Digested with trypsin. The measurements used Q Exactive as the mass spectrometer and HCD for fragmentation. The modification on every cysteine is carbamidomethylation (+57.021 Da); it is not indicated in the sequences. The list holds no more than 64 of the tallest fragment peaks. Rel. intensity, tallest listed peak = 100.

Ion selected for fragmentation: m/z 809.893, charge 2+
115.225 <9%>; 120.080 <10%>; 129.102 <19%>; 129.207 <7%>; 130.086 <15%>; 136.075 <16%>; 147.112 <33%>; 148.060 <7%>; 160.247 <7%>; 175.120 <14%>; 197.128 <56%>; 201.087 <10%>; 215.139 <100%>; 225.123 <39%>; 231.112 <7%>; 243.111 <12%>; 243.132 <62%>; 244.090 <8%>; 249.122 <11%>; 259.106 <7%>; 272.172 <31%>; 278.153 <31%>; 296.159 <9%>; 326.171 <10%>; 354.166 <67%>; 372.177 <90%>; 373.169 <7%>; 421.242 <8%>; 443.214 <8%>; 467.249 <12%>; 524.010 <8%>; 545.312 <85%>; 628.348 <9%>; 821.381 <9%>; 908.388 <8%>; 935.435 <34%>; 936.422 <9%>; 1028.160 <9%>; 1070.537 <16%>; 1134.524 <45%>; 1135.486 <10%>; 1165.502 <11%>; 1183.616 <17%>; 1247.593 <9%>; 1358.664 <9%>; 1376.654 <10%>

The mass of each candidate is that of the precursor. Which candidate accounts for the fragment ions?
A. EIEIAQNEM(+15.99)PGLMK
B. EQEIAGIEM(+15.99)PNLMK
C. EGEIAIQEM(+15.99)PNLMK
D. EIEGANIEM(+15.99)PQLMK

(A)

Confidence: 0.99
Annotation:
- 215.139: a2
- 372.177: b3
- 545.312: y5
- 354.166: b3-H2O
- 243.132: b2
- 1134.524: y10
- 225.123: b2-H2O
- 935.435: y8
- 147.112: y1
- 278.153: y2
- 129.102: y1-H2O
- 1183.616: y11-CH4SO
- 130.086: y1-NH3
- 243.111: int(QN)
- 467.249: b4-H2O
- 1376.654: y12
- 628.348: y6-CH4SO
- 821.381: y7